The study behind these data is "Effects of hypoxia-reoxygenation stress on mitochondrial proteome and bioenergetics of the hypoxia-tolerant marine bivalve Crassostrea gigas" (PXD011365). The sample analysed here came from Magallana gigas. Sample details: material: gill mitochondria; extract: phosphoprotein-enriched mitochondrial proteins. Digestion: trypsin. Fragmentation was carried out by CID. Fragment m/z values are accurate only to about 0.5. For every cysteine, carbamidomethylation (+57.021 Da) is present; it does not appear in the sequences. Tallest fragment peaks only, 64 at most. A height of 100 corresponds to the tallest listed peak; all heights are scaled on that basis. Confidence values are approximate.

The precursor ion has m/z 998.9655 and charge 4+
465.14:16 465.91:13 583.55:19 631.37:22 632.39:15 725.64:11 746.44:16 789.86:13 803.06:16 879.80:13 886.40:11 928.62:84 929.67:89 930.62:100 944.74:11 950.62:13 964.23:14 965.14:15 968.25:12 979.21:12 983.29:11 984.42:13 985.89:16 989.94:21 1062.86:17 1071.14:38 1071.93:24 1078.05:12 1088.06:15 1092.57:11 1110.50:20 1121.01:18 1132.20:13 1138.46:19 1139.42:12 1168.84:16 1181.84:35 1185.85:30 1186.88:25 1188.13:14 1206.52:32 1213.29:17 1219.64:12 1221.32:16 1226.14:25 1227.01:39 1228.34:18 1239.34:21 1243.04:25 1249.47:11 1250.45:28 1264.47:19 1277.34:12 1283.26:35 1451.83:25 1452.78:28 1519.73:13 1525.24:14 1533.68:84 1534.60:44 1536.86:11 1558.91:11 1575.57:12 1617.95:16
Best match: LGGIIQPNDGNCHLSPDGMYTESSNQDYPSISQVAVK picked at isotope +1 [35%]; or LGGIIQPNDGNCHLSPDGMYTESSN(deam)QDYPSISQVAVK [10%]
Ions assigned (top candidate):
465.14 16 unassigned
465.91 13 unassigned
583.55 19 unassigned
631.37 22 y6
632.39 15 unassigned
725.64 11 unassigned
746.44 16 unassigned
789.86 13 unassigned
803.06 16 unassigned
879.80 13 unassigned
886.40 11 unassigned
928.62 84 y9
929.67 89 unassigned
930.62 100 unassigned
944.74 11 unassigned
950.62 13 unassigned
964.23 14 unassigned
965.14 15 unassigned
968.25 12 unassigned
979.21 12 unassigned
983.29 11 unassigned
984.42 13 unassigned
985.89 16 unassigned
989.94 21 unassigned
1062.86 17 unassigned
1071.14 38 unassigned
1071.93 24 unassigned
1078.05 12 unassigned
1088.06 15 unassigned
1092.57 11 unassigned
1110.50 20 unassigned
1121.01 18 b21²⁺
1132.20 13 unassigned
1138.46 19 unassigned
1139.42 12 unassigned
1168.84 16 unassigned
1181.84 35 unassigned
1185.85 30 b22²⁺
1186.88 25 unassigned
1188.13 14 unassigned
1206.52 32 y11
1213.29 17 unassigned
1219.64 12 unassigned
1221.32 16 unassigned
1226.14 25 unassigned
1227.01 39 unassigned
1228.34 18 unassigned
1239.34 21 b12
1243.04 25 unassigned
1249.47 11 unassigned
1250.45 28 unassigned
1264.47 19 unassigned
1277.34 12 unassigned
1283.26 35 unassigned
1451.83 25 unassigned
1452.78 28 unassigned
1519.73 13 unassigned
1525.24 14 unassigned
1533.68 84 y28-H2O²⁺
1534.60 44 unassigned
1536.86 11 unassigned
1558.91 11 unassigned
1575.57 12 unassigned
1617.95 16 unassigned